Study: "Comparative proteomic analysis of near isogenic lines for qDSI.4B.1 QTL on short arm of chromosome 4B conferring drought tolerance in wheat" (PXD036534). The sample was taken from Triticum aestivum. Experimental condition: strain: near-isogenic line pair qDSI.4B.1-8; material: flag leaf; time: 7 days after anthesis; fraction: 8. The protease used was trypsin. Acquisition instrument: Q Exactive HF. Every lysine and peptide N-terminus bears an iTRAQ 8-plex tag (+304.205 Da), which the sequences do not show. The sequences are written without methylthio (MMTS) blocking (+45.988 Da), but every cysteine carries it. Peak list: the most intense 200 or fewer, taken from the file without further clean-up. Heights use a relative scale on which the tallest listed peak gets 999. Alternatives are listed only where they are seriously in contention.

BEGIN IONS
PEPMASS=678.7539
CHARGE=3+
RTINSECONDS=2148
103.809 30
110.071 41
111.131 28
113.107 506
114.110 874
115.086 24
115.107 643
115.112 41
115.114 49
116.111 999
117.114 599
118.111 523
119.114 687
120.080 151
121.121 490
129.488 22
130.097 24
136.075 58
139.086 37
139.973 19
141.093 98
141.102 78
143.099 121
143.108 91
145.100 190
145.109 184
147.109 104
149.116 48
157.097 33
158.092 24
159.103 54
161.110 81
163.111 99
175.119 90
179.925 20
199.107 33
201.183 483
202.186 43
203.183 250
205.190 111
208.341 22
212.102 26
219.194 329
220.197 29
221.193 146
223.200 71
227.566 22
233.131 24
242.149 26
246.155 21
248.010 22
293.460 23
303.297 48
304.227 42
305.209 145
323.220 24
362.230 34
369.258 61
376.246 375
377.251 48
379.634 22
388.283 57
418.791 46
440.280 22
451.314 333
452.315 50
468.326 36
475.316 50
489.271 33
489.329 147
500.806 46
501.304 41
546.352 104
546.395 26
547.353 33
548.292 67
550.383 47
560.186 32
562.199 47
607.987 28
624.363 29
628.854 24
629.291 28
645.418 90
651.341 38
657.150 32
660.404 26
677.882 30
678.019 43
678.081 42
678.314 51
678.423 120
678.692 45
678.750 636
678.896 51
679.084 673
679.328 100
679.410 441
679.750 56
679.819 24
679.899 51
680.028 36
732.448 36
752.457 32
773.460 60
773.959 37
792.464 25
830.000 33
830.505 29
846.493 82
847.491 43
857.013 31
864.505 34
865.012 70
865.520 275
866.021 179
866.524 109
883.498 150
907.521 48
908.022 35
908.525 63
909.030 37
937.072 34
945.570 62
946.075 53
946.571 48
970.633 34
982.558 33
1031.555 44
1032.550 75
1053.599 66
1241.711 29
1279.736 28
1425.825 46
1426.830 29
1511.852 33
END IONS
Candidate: AIGVSNFASKK - very strong, 99%
Mods: only the fixed ones | Elemental formula: C71[13C]21H156N23[15N]3O24 | Calculated mass: 2033.2401 Da | Error: -0.1 ppm | Order not shown by the fragments: F7-A8, S9-K10
Peak identities:
reporter	113.11
reporter	114.11
reporter	115.11
reporter	115.11
reporter	115.11
reporter	116.11
reporter	117.11
reporter	118.11
reporter	119.11
reporter	121.12
tag ion	305.21
b1	376.25
b1 isotope	377.25
y1	451.31
y1 isotope	452.32
b2	489.33
b3	546.35
b3 isotope	547.35
b4	645.42
prec(3+)	678.75
prec(3+) isotope	679.08
b5	732.45
y9(2+)	773.46
y9(2+) isotope	773.96
b10(2+)	792.46
y10(2+)	830.00
y10(2+) isotope	830.51
b6	846.49
b6 isotope	847.49
y3	970.63